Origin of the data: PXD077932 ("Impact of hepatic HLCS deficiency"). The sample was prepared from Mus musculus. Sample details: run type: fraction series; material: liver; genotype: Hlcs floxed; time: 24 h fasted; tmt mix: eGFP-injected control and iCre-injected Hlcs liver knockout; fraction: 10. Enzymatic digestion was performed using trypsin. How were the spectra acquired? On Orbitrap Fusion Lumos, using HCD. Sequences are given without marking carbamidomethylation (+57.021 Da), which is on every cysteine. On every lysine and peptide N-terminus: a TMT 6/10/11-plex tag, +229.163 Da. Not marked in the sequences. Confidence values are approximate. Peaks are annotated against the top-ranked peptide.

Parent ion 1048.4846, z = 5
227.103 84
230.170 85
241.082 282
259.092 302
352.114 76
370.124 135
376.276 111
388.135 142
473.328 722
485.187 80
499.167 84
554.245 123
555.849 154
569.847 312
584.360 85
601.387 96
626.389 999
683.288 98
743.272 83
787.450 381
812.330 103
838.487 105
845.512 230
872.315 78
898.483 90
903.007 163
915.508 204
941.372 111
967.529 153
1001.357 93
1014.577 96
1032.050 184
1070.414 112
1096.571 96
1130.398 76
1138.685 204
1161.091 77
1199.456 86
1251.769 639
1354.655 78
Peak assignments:
376.276	y1
473.328	y2
601.387	y3
787.450	y5
915.508	y6
1014.577	y7
845.512	b3
1138.685	b6
569.847	b6(2+)
1251.769	b7
626.389	b7(2+)
838.487	b11(2+)
903.007	b12(2+)
967.529	b13(2+)
1032.050	b14(2+)
1096.571	b15(2+)
1161.091	b16(2+)
1354.655	b19(2+)
584.360	y3-NH3
898.483	y6-NH3
227.103	internal EP
241.082	internal EE-H2O
259.092	internal EE
370.124	internal EEE-H2O
388.135	internal EEE
485.187	internal EEEP
554.245	internal PPTEE
683.288	internal PPTEEE
743.272	internal PEEEEE
230.170	whole tag
Best match: EEKPPVLPPTEEEEEEEEEPEEEEEEEEEEEVQGEQPK
Assignment confidence: 90%
Elemental formula: C213[13C]12H344N45[15N]3O94; Calculated monoisotopic mass: 5237.3927 Da; Precursor mass error: -1.2 ppm; Explained intensity: 87%; Stretches of unproven order: E1-K3, P4-V6, P8-E11, P20-E31, G34-E35